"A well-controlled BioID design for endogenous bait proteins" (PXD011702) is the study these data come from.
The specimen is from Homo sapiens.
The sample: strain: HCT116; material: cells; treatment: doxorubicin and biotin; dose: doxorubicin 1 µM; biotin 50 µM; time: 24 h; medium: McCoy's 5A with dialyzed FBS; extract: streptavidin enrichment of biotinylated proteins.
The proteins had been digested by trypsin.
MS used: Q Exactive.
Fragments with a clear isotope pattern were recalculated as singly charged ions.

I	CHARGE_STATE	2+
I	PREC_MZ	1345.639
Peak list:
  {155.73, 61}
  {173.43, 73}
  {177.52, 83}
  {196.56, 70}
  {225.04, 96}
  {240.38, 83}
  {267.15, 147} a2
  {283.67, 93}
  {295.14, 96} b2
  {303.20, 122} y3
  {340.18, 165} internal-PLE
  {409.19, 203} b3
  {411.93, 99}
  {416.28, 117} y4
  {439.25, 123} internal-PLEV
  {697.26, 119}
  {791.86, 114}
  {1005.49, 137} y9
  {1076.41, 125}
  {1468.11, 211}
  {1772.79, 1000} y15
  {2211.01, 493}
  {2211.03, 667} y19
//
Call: FFNAPLEVTEENFFEICDELGVK (90%)
Calculated monoisotopic mass: 2689.2622 Da
Explained intensity: 62%
Backbone bonds with an ion: 7 of 22
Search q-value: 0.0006
Protein match: Heterogeneous nuclear ribonucleoprotein L (HNRNPL, P14866)
Protein's organism: Homo sapiens
Measured neutral mass: 2689.263 Da
Peptide ends: one end was not made by the enzyme
Residues the ladder does not order: P5-V8, T9-F14, E15-E19, G21-K23